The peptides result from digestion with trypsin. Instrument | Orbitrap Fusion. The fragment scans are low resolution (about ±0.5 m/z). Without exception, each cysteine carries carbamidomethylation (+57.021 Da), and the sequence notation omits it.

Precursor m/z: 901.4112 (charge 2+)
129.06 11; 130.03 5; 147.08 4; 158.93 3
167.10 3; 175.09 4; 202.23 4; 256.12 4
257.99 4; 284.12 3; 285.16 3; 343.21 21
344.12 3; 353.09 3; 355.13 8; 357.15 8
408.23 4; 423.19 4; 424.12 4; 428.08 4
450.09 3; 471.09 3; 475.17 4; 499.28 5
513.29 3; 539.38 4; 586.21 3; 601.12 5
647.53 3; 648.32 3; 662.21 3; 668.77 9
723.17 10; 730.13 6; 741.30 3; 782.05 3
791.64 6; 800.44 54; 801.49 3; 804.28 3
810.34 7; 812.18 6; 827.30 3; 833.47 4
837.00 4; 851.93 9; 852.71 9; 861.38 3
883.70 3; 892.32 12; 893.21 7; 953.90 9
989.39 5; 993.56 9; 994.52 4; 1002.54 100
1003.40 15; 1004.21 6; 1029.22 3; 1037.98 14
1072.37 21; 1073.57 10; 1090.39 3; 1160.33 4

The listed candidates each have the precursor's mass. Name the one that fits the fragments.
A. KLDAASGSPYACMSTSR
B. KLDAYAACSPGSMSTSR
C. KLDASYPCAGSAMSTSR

Choice A, KLDAASGSPYACMSTSR. Totals of matched b and y ions: 13 for A, 10 for B and 6 for C.

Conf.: 0.99
Peak annotations: y1+ = 175.09 | b3+ = 357.15 | b4+ = 428.08 | y4+ = 450.09 | a5+ = 471.09 | b5+ = 499.28 | b6+ = 586.21 | y6-H2O+ or y14++ = 723.17 | b8+ = 730.13 | y6+ = 741.30 | b9-NH3+ = 810.34 | y7+ = 812.18 | b9+ = 827.30 | parent-H2O++ = 892.32 | y9+ = 1072.37